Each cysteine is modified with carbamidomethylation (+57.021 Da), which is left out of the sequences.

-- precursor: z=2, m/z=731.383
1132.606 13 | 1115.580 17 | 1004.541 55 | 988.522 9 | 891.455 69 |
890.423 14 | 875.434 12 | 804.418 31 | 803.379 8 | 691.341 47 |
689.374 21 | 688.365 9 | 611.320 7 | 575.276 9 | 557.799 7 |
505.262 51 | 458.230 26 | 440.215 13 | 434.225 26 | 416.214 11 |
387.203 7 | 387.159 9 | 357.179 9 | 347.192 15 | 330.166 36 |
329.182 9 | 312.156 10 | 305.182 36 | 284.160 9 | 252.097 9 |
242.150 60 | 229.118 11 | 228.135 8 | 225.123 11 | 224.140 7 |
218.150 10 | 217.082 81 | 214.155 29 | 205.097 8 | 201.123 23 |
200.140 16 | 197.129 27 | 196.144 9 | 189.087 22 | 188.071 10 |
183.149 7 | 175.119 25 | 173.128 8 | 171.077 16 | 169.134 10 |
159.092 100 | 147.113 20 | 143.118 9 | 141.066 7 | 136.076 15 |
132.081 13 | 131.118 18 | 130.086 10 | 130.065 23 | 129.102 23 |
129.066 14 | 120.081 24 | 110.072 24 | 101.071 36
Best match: TDLQLSLWAESAK
Confidence: confident
Mods: none; Monoisotopic mass: 1460.7511 Da; Share of listed intensity explained: 68%; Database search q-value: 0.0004; Precursor neutral mass: 1460.751 Da
Marked peaks:
1132.606 13 <y10> | 1115.580 17 <y10-NH3> | 1004.541 55 <y9> | 988.522 9 <n/a> | 891.455 69 <y8> |
890.423 14 <n/a> | 875.434 12 <n/a> | 804.418 31 <y7> | 803.379 8 <n/a> | 691.341 47 <y6> |
689.374 21 <n/a> | 688.365 9 <n/a> | 611.320 7 <n/a> | 575.276 9 <n/a> | 557.799 7 <y10-H2O^2> |
505.262 51 <y5> | 458.230 26 <b4> | 440.215 13 <b4-H2O> | 434.225 26 <y4> | 416.214 11 <y4-H2O> |
387.203 7 <internal-SLW> | 387.159 9 <n/a> | 357.179 9 <internal-DLQ> | 347.192 15 <n/a> | 330.166 36 <b3> |
329.182 9 <internal-QLS> | 312.156 10 <b3-H2O> | 305.182 36 <y3> | 284.160 9 <n/a> | 252.097 9 <n/a> |
242.150 60 <internal-LQ> | 229.118 11 <internal-DL> | 228.135 8 <n/a> | 225.123 11 <n/a> | 224.140 7 <n/a> |
218.150 10 <y2> | 217.082 81 <b2> | 214.155 29 <internal-LQ-CO> | 205.097 8 <n/a> | 201.123 23 <y2-NH3> |
200.140 16 <y2-H2O> | 197.129 27 <n/a> | 196.144 9 <n/a> | 189.087 22 <a2> | 188.071 10 <n/a> |
183.149 7 <n/a> | 175.119 25 <n/a> | 173.128 8 <n/a> | 171.077 16 <n/a> | 169.134 10 <n/a> |
159.092 100 <Imm-W> | 147.113 20 <y1> | 143.118 9 <n/a> | 141.066 7 <n/a> | 136.076 15 <n/a> |
132.081 13 <n/a> | 131.118 18 <n/a> | 130.086 10 <y1-NH3> | 130.065 23 <n/a> | 129.102 23 <y1-H2O> |
129.066 14 <n/a> | 120.081 24 <n/a> | 110.072 24 <n/a> | 101.071 36 <Imm-Q>

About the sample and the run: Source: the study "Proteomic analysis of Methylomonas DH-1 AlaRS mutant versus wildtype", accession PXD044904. Derived from Methylomonas sp. Protease used: trypsin. Setup: Q Exactive Plus, HCD.